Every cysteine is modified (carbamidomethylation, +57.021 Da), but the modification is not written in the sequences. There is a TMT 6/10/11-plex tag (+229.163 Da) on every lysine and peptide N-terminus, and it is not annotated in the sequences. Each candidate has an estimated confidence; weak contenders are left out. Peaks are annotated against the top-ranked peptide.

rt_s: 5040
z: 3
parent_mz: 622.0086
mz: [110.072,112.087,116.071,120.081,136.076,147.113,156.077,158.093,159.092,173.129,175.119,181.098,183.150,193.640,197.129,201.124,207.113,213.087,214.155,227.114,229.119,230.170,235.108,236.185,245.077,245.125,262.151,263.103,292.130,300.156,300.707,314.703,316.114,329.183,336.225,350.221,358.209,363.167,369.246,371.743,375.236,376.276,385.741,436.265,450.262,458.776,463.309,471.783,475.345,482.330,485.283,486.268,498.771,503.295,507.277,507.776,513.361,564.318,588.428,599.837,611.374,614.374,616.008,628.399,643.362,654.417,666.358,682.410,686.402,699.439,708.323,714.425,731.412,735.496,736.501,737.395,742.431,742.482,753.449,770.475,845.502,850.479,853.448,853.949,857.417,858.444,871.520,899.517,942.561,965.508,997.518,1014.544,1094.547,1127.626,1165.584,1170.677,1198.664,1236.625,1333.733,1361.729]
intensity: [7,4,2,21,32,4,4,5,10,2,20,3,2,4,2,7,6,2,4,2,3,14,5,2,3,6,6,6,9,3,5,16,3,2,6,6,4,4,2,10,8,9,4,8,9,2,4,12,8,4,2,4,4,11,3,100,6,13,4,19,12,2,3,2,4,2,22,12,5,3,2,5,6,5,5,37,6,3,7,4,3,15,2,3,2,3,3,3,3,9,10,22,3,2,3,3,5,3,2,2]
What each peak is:
175.119  y1
262.151  y2
375.236  y3
503.295  y4
666.358  y5
737.395  y6
850.479  y7
965.508  y8
1094.547  y9
1165.584  y10
1236.625  y11
193.640  b1^2
628.399  b3
314.703  b3^2
699.439  b4
350.221  b4^2
770.475  b5
385.741  b5^2
899.517  b6
450.262  b6^2
1014.544  b7
507.776  b7^2
1127.626  b8
564.318  b8^2
1198.664  b9
599.837  b9^2
1361.729  b10
158.093  y1-NH3
245.125  y2-NH3
358.209  y3-NH3
485.283  y4-H2O
486.268  y4-NH3
482.330  b2-NH3
611.374  b3-NH3
682.410  b4-NH3
753.449  b5-NH3
997.518  b7-NH3
498.771  b7-H2O^2
742.482  a5
871.520  a6
1170.677  a9
1333.733  a10
616.008  p-H2O^3
173.129  internal-LS-CO
201.124  internal-LS
207.113  internal-AY-CO
229.119  internal-DI
235.108  internal-AY
245.077  internal-ED
292.130  internal-YQ
300.156  internal-DIA
316.114  internal-AED
329.183  internal-QLS
363.167  internal-AYQ
112.087  immonium R-NH3
136.076  immonium Y
230.170  cleaved tag
Possible peptides:
- RIEAAEDIAYQLSR (99%)
Modifications: only the fixed ones | Molecular formula: C78[13C]4H135N22[15N]O26 | Calculated monoisotopic mass: 1863.0053 Da | Precursor error: -0.7 ppm | Matched intensity: 72% | Bonds covered: 12 of 13 | Protein's organism: Drosophila melanogaster | Stretches of unproven order: I2-E3

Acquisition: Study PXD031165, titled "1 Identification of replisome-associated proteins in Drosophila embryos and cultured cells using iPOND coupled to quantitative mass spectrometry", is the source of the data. Sample: Drosophila melanogaster. The proteins were cleaved with trypsin. Fragment ions were generated by HCD.